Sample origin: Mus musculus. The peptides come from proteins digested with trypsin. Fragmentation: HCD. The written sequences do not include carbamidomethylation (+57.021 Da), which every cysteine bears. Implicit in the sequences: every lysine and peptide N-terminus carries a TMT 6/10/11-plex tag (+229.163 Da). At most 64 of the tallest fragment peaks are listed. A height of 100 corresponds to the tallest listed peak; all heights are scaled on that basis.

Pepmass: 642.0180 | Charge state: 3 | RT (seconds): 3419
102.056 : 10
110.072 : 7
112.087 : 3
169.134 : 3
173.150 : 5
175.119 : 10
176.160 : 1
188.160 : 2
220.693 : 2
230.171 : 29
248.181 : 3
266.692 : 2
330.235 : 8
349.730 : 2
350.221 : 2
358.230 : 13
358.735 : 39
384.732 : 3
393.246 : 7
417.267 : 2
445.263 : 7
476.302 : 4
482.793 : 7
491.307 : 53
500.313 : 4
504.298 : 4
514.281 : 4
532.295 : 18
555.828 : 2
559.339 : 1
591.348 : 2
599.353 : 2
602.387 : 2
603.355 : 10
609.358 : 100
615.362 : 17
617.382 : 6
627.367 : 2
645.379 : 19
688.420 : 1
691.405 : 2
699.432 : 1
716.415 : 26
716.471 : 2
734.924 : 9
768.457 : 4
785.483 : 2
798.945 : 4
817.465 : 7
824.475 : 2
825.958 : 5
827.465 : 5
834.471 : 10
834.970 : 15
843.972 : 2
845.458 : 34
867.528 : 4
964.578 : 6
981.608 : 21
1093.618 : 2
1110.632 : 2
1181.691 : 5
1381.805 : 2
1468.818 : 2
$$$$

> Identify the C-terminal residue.
It is arginine (R).

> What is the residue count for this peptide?
The peptide is 13 residues long.

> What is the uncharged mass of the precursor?
1923.032 Da; that is (m/z − 1.00728) times 3.

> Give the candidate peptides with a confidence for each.
QSSLAEPVS[+79.9663]PSKR (prob. 99%)

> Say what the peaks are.
175.119 y1 +R
266.692 y2^2 +K
358.735 y4^2 +PS
358.230 b1 +Q
445.263 b2 +S
532.295 b3 +S
645.379 b4 +L
716.415 b5 +A
845.458 b6 +E
602.387 y3-NH3
699.432 y4-NH3
349.730 y4-H2O^2
350.221 y4-NH3^2
785.483 y5-H3PO4
393.246 y5-H3PO4^2
981.608 y7-H3PO4
491.307 y7-H3PO4^2
555.828 y8-H3PO4^2
1181.691 y9-H3PO4
591.348 y9-H3PO4^2
1381.805 y11-H3PO4
691.405 y11-H3PO4^2
734.924 y12-H3PO4^2
514.281 b3-H2O
627.367 b4-H2O
330.235 a1
417.267 a2
504.298 a3
617.382 a4
688.420 a5
817.465 a6
609.358 p-H3PO4^3
102.056 immonium E
112.087 immonium R-NH3
230.171 intact tag

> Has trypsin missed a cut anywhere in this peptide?
1, namely after K12.

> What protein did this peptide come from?
A-kinase anchor protein 10, mitochondrial (Akap10, O88845), residues 179 to 191.